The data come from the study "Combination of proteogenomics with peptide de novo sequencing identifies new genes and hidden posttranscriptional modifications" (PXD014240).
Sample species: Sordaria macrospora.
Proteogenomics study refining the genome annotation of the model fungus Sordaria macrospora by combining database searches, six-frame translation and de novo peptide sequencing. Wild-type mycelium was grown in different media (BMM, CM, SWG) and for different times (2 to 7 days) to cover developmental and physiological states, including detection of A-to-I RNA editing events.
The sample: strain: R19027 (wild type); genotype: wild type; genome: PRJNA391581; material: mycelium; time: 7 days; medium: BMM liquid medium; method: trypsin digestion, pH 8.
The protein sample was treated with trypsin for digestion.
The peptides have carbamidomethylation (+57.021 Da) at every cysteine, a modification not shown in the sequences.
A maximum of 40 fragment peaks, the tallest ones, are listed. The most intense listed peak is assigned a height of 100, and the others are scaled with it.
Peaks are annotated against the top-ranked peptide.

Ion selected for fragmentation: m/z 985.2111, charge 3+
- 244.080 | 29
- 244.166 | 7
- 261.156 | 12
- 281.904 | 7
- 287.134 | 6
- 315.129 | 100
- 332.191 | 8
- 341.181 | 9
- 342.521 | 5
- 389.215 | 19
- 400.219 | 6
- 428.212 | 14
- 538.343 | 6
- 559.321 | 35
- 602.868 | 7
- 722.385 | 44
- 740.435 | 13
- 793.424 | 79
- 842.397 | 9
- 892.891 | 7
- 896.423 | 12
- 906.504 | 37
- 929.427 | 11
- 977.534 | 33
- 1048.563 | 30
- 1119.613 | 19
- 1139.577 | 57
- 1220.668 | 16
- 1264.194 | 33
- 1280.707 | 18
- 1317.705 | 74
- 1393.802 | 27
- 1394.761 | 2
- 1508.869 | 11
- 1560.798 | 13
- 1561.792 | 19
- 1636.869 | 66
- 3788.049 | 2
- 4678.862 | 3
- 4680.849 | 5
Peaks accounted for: 261.156 -> y2, 332.191 -> y3, 389.215 -> y4, 559.321 -> y6, 722.385 -> y7, 793.424 -> y8, 906.504 -> y9, 977.534 -> y10, 1048.563 -> y11, 1119.613 -> y12, 1220.668 -> y13, 1317.705 -> y14, 1560.798 -> y16, 315.129 -> b4, 428.212 -> b5, 1280.707 -> b13, 1393.802 -> b14, 1636.869 -> b16, 287.134 -> a4, 400.219 -> a5, 341.181 -> internal PTAA, 1561.792 -> y16 isotope
Putative peptide: DAGAISGLNVLRIINEPTAAAIAYGLGANK (confidence 0.99)
Modifications: none
Elemental formula: C130H217N37O41
Theoretical neutral mass: 2952.6033 Da
Error: +2.8 ppm
Backbone bonds with an ion: 16 of 29
Protein match: non-chaperonin molecular chaperone ATPase (SMACR_04972, A0A8S8ZGD3)
Residues: 231-260
Observed mass: 2952.611 Da
Order taken from the database: D1-A4, S6-I13, N15-E16, G25-L26, N29-K30